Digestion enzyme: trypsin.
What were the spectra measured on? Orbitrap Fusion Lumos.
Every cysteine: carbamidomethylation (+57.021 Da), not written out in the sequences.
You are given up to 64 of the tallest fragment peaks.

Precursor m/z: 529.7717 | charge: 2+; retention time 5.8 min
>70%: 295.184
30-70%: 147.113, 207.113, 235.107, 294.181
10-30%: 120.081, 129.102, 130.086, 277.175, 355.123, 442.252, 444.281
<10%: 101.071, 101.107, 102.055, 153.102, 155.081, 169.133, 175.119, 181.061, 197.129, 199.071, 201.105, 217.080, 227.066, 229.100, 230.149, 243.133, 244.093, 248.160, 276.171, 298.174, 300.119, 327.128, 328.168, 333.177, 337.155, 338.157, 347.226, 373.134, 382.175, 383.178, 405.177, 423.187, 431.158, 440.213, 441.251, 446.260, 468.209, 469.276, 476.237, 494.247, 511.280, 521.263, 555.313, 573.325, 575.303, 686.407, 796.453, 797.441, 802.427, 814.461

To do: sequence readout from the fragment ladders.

The precursor ion at m/z 529.7717 carries charge 2+, so its neutral mass is 1057.529 Da.

y series read C-terminus first; origin at water plus a proton (19.018):
y1 147.113: +128.095 = K
y2 248.160: +101.047 = T
y3 347.226: +99.066 = V
y4 444.281: +97.055 = P
y5 573.325: +129.044 = E
y6 686.407: +113.082 = L/I
y7 814.461: +128.054 = Q
From the last y ion up to MH+: 244.08 = a mass that would fit D + E, or M(+15.99) + P

These steps get as far as [244.08 Da]QLEPVTK, leaving the gaps open. Read L as L or I.

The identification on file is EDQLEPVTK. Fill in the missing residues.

ED accounts for the 244.08 gap (calc. 244.070).
The peptide's calculated mass is 1057.529 Da.

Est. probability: 99%
Matched peaks: {"imm Q": 101.071, "imm K": 101.107, "a1": 102.055, "y1-H2O": 129.102, "y1-NH3": 130.086, "y1": 147.113, "a2": 217.080, "b2-H2O": 227.066, "y2-H2O": 230.149, "y2": 248.160, "internal-PVT": 298.174, "y3": 347.226, "b3-H2O": 355.123, "b3": 373.134, "y4": 444.281, "b4-H2O": 468.209, "precursor-NH3^2": 521.263, "y5-H2O": 555.313, "y5": 573.325, "y6": 686.407, "y7-H2O": 796.453, "y7-NH3": 797.441, "y7": 814.461}